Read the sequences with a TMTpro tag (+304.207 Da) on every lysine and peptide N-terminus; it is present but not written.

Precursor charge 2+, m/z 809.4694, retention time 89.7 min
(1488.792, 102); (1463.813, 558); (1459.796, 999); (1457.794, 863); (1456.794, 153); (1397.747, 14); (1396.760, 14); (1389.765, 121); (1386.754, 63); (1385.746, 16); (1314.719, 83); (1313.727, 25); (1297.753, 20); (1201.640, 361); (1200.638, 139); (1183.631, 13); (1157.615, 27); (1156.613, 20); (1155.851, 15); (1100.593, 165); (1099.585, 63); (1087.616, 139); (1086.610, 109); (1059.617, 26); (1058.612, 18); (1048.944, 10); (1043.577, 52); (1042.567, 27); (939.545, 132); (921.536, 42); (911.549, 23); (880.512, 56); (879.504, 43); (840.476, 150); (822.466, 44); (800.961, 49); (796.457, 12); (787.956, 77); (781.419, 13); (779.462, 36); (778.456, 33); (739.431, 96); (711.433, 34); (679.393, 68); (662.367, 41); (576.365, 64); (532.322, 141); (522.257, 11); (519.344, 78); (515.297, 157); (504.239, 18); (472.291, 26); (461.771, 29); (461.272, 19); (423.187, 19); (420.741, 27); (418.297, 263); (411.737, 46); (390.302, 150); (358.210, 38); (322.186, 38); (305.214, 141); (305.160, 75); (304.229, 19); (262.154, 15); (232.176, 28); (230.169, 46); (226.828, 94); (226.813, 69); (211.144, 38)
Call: LTGYTVFPIFR
Confidence in the match: very high
Runners-up: none close
Molecular formula: C73[13C]7H121N15[15N]2O18
Mass error: -0.5 ppm
Bonds covered: 8 of 10
From protein: Outer membrane protein beta-barrel domain-containing protein (Bd3180, Q6MIH7)
Residues: 121-131
Organism: Bdellovibrio bacteriovorus
Observed mass: 1616.924 Da
Fragment annotation: 305.160 -> y2-NH3, 305.214 -> whole tag, 322.186 -> y2, 358.210 -> internal FPI, 390.302 -> a1, 418.297 -> b1, 423.187 -> internal TGYT, 515.297 -> y4-NH3, 519.344 -> b2, 532.322 -> y4, 576.365 -> b3, 662.367 -> y5-NH3, 679.393 -> y5, 711.433 -> a4, 739.431 -> b4, 778.456 -> y6, 800.961 -> p-NH3 2+, 822.466 -> b5-H2O, 840.476 -> b5, 879.504 -> y7, 911.549 -> a6, 921.536 -> b6-H2O, 939.545 -> b6, 1042.567 -> y8, 1058.612 -> a7, 1086.610 -> b7, 1087.616 -> b7 iso1, 1099.585 -> y9, 1200.638 -> y10

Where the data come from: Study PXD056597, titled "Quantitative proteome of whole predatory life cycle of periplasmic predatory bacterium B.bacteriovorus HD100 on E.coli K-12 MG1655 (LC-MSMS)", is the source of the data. The sample originates from Bdellovibrio bacteriovorus HD100. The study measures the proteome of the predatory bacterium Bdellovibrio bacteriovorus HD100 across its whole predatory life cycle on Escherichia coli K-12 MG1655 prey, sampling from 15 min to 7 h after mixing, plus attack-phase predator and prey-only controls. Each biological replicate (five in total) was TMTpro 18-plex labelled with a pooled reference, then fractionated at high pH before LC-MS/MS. Conditions of this sample: strain: HD100 and K-12 MG1655; material: cell pellet; genotype: wild type; medium: Ca/HEPES buffer. Proteolysis was carried out with trypsin. MS/MS acquired on Orbitrap Fusion Lumos.